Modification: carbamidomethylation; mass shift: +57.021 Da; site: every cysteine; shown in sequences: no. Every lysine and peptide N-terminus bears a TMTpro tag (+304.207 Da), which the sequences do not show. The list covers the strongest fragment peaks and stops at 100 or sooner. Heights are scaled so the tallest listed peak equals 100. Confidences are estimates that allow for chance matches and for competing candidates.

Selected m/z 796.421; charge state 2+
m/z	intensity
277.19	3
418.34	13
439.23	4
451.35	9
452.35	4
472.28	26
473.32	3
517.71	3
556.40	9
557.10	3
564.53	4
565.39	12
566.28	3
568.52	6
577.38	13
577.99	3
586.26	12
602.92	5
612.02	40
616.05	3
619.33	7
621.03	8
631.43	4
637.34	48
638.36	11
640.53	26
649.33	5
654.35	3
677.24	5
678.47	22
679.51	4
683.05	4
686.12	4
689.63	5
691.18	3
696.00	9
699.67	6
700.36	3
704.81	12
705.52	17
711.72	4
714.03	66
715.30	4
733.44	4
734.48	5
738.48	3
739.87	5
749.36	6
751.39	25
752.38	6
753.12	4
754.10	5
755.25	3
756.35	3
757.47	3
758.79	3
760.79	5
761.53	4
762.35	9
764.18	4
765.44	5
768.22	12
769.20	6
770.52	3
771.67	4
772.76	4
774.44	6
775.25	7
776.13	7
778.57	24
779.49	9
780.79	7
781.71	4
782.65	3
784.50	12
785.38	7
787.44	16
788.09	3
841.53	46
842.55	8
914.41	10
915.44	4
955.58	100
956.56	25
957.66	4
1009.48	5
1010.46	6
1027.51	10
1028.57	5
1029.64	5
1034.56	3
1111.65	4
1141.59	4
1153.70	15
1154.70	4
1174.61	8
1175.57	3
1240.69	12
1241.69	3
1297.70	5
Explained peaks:
955.58 → b5
637.34 → y6
841.53 → b4
956.56 → b5 13C
751.39 → y7
678.47 → b3
787.44 → precursor-H2O 2+
1153.70 → b7
418.34 → b1
1240.69 → b8
565.39 → b2
638.36 → y6 13C
1027.51 → y9
914.41 → y8
842.55 → b4 13C
1174.61 → y10
619.33 → y6-H2O
752.38 → y7 13C
1010.46 → y9-NH3
1028.57 → y9 13C
1297.70 → b9
1009.48 → y9-H2O
679.51 → b3 13C
439.23 → y4
1154.70 → b7 13C
915.44 → y8 13C
1241.69 → b8 13C
566.28 → b2 13C
1175.57 → y10 13C
1034.56 → b6-H2O
277.19 → y2-H2O
Hits:
* LFIYNPTSGEF (confident)
PTMs: only the fixed ones; Elemental formula: C70[13C]7H111N13[15N]2O21; Explained intensity: 45%; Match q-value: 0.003; Termini: one end was not made by the enzyme

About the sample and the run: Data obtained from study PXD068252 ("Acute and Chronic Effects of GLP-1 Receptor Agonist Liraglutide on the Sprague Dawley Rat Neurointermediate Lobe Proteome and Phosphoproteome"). The sample was taken from Rattus norvegicus. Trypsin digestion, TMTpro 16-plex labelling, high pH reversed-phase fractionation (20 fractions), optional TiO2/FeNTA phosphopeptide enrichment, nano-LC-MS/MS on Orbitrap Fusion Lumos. Conditions of this sample: material: neurointermediate lobe of pituitary; strain: Sprague Dawley; fraction: 12. Proteins were proteolysed with trypsin. Peptides were fragmented with CID and the spectra were recorded on Orbitrap Fusion Lumos. Low-resolution MS/MS; allow 0.5 m/z on fragment masses.